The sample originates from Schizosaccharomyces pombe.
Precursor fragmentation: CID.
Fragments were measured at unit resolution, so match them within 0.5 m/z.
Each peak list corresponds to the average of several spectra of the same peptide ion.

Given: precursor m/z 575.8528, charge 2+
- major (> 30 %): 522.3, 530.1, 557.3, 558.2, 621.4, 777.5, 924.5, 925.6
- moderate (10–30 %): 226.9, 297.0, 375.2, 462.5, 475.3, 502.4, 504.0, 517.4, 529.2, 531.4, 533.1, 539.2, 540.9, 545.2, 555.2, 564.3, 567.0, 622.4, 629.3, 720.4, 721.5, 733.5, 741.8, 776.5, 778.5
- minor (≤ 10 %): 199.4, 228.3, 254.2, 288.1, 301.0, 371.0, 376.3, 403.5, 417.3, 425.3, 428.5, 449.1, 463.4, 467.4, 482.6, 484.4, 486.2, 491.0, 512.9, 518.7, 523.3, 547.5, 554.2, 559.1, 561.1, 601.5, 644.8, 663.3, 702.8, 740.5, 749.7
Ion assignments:
  226.9 b(2)
  288.1 y(2)
  375.2 y(3)
  376.3 y(3)+i
  522.3 y(4)
  523.3 y(4)+i
  530.1 b(5)
  567.0 parent-H2O^2
  621.4 y(5)
  622.4 y(5)+i
  629.3 b(6)
  720.4 y(6)
  776.5 b(7)
  777.5 y(7)
  778.5 y(7)+i
  924.5 y(8)
  925.6 y(8)+i
Call: LIFGVVFSLR, 99%
Chemical formula: C57H91N13O12
Calculated monoisotopic mass: 1149.6910 Da
Bond coverage: 7 of 9
Taxon: Schizosaccharomyces pombe